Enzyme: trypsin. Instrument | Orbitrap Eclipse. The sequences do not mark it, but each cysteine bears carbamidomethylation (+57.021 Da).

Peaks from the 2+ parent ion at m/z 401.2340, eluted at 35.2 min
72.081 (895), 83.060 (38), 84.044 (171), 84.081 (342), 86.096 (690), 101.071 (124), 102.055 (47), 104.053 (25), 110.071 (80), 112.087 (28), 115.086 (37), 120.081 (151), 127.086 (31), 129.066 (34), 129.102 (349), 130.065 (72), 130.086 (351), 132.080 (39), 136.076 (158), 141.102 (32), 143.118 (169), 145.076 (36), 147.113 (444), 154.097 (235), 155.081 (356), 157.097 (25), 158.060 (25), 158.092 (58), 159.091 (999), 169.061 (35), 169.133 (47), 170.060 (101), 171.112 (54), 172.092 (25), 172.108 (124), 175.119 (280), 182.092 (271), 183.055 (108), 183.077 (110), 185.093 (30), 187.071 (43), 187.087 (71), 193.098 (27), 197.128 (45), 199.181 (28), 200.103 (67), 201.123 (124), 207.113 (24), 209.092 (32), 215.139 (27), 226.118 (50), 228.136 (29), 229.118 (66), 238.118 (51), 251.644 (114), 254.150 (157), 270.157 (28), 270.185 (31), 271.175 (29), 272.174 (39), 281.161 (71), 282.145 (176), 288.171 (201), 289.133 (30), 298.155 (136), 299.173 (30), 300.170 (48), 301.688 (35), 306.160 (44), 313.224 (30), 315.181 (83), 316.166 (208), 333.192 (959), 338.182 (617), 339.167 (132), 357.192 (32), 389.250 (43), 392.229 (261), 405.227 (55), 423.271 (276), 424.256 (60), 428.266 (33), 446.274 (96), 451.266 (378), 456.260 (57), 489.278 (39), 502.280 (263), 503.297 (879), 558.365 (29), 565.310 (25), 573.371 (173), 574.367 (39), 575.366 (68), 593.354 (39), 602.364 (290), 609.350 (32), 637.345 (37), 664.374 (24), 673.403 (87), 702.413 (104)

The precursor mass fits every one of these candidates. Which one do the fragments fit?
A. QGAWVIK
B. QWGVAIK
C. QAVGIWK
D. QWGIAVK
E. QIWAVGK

Answer: C

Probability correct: 99%
Fragment assignments:
- immonium W, 159.091
- y2, 333.192
- immonium V, 72.081
- y4, 503.297
- immonium L/I, 86.096
- b4-H2O, 338.182
- y1, 147.113
- b5-H2O, 451.266
- y1-NH3, 130.086
- y1-H2O, 129.102
- immonium K-NH3, 84.081
- y5, 602.364
- b2-H2O, 182.092
- parent-H2O++, 392.229
- y2-NH3, 316.166
- b3-NH3, 282.145
- immonium Q-NH3, 84.044
- int. AV-CO, 143.118
- b4-NH3, 339.167
- a2, 172.108
- a1, 101.071
- b2-NH3, 183.077
- y3, 446.274
- y6, 673.403
- y2-H2O, 315.181
- b3-H2O, 281.161
- b2, 200.103
- int. VGIW, 456.260
- int. AV, 171.112
- int. IW, 300.170
- int. IW-CO, 272.174
- b6-H2O, 637.345
- y5++, 301.688
- y3-H2O, 428.266
- int. GIW, 357.192
- b3, 299.173
- int. AVG, 228.136
- a3, 271.175
- int. VG, 157.097